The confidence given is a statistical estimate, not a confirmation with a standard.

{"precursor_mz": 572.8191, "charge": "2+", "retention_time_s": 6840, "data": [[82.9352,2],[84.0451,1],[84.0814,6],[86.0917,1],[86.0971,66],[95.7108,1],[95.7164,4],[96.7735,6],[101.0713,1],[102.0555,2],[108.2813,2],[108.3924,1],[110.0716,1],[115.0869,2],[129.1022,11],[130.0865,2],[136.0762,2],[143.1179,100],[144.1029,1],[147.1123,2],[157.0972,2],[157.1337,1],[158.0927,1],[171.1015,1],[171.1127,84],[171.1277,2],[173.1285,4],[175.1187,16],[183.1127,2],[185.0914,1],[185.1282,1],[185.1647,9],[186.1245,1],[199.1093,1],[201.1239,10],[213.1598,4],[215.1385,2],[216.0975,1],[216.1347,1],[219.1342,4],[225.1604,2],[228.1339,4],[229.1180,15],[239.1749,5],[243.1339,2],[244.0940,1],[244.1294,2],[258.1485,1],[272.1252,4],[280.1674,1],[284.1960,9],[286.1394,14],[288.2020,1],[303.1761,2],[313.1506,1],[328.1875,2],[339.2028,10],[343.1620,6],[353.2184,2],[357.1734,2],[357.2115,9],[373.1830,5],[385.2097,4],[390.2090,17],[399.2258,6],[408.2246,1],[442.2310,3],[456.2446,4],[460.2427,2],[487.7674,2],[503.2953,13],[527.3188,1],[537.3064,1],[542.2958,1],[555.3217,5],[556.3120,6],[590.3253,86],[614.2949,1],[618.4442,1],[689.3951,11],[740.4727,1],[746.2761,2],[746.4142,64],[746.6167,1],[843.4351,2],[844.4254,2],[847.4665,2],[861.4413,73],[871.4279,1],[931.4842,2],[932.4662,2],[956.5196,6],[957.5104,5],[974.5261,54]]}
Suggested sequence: AVLDGVSLSQR, 0.99
Modifications: none
Formula: C48H85N15O17
Calculated monoisotopic mass: 1143.6248 Da
Backbone bonds with an ion: 10 of 10
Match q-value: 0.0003
Precursor neutral mass: 1143.624 Da
Matched peaks:
a2	143.1179
y5	590.3253
b2	171.1127
y8	861.4413
imm. L/I	86.0971
y7	746.4142
y9	974.5261
y3	390.2090
y1	175.1187
internal LD	229.1180
internal LDG	286.1394
y4	503.2953
y6	689.3951
internal GV-CO	129.1022
internal SL	201.1239
internal GVSL	357.2115
internal VL-CO	185.1647
b3	284.1960
y9-H2O	956.5196
b4	399.2258
y3-NH3	373.1830
y9-H2O M+1	957.5104
internal DGV	272.1252
b5	456.2446
internal VLDG	385.2097
internal SL-CO	173.1285
internal VL	213.1598
internal VLD	328.1875
y2	303.1761
internal SL-H2O	183.1127
y9++	487.7674
internal GVS	244.1294
y8-H2O	843.4351
internal GV	157.0972
y1-NH3	158.0927
imm. Q	101.0713
y10++	537.3064
imm. Q-NH3	84.0451
internal SQ	216.0975

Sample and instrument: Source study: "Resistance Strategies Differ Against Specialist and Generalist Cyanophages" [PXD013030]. Sample details: organism: Synechococcus; treatment: cyanophage infection. Proteins were proteolysed with trypsin. Fragmentation: HCD; instrument: Q Exactive.